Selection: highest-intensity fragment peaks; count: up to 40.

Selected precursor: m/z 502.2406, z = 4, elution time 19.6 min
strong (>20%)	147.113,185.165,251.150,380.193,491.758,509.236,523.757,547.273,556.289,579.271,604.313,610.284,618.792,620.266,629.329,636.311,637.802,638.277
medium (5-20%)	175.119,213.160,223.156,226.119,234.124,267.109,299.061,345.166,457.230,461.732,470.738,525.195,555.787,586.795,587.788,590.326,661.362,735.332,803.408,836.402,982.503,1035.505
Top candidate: LHEEEPPQNM(+15.99)RPGAAGEK
Confidence: secure, 99%
Modifications: oxidation on M10
Chemical formula: C83H132N26O30S
Precursor error: +0.5 ppm
Explained intensity: 67%
Taxon: Sparus aurata
Neutral mass: 2004.933 Da
Order taken from the database: L1-H2, N9-R11, P12-E17
Explained peaks: 147.11 = y1; 223.16 = a2; 226.12 = PQ internal; 251.15 = b2; 267.11 = HE internal; 380.19 = b3; 491.76 = y10-CH4SO++; 509.24 = b4; 523.76 = y10++; 525.20 = HEEE internal; 555.79 = y11-CH4SO++; 579.27 = y11-NH3++; 587.79 = y11++; 604.31 = y12-CH4SO++; 610.28 = a5; 620.27 = b5-H2O; 629.33 = y7; 636.31 = y12++; 638.28 = b5; 735.33 = b6; 982.50 = y10-CH4SO

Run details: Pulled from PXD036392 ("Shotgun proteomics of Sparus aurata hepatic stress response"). organism=Sparus aurata. Sample details: material: liver; trial: overcrowding; time: 54 days. Digested with trypsin. Mass spectrometer: Q Exactive.